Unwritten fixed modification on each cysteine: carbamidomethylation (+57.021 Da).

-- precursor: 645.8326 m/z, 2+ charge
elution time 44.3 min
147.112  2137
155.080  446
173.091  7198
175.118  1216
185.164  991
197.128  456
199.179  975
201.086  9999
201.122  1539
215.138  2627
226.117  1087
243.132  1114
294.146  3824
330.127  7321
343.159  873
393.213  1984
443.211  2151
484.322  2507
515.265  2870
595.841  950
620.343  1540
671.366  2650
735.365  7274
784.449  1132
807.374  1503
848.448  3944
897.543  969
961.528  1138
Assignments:
mz,ion
147.112,y1
173.091,a2
201.086,b2
215.138,int. EL-CO
243.132,int. EL
294.146,y2
330.127,b3
343.159,int. IDN
393.213,y3
443.211,b4
620.343,y5
671.366,y6-CH4SO
735.365,y6
784.449,y7-CH4SO
848.448,y7
961.528,y8
Likeliest peptide: AQ[Deamidated]ELIDNIVM[Oxidation]K
How sure: 0.99
Other contenders: nothing close
PTMs: deamidation on Q2 and oxidation on M10 | Elemental formula: C55H95N13O20S | Monoisotopic mass: 1289.6537 Da | Precursor mass error: -2.4 ppm | Explained intensity: 79% | Precursor neutral mass: 1289.651 Da | Order not shown by the fragments: A1-Q2, N7-I8

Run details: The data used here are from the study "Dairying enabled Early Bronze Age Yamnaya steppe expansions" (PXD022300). Recorded for this sample: organism: Homo sapiens; material: dental calculus (ancient). The peptides result from digestion with trypsin. Spectrometer: Q Exactive HF.